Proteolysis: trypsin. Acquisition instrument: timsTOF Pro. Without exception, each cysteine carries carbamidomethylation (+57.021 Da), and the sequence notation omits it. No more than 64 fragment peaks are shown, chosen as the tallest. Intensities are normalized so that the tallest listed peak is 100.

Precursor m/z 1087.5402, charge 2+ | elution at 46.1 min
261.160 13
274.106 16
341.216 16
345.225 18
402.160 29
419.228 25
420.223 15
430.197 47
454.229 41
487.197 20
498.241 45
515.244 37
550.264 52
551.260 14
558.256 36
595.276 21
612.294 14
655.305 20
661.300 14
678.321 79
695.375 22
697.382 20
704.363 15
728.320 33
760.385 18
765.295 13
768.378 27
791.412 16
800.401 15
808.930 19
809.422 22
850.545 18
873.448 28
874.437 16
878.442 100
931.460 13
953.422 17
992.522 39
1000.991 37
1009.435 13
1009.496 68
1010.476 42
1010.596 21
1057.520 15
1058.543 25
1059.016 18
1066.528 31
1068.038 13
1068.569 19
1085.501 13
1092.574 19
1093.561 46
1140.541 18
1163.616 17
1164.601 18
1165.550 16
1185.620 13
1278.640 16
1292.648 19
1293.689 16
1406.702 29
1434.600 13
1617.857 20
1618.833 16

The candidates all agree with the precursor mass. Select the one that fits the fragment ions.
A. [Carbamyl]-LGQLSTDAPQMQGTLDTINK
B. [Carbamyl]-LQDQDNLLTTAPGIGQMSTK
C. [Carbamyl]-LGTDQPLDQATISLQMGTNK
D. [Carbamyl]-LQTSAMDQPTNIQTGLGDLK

The answer is [Carbamyl]-LGTDQPLDQATISLQMGTNK, option C. Count of matched b and y ions: 2 for A, 1 for B, 16 for C and 1 for D.

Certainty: probable
Ion assignments: 261.160 (y2); 274.106 (int. GTD); 419.228 (y4); 430.197 (b4); 454.229 (int. DQPL); 550.264 (y5); 558.256 (b5); 655.305 (b6); 661.300 (y6-NH3); 678.321 (y6); 760.385 (y14 2+); 768.378 (b7); 791.412 (y7); 800.401 (y15-NH3 2+); 808.930 (y15 2+); 878.442 (y8); 1000.991 (y19-NH3 2+); 1009.496 (y19 2+); 1092.574 (y10); 1163.616 (y11); 1165.550 (b11-H2O); 1278.640 (b12-H2O); 1406.702 (y13)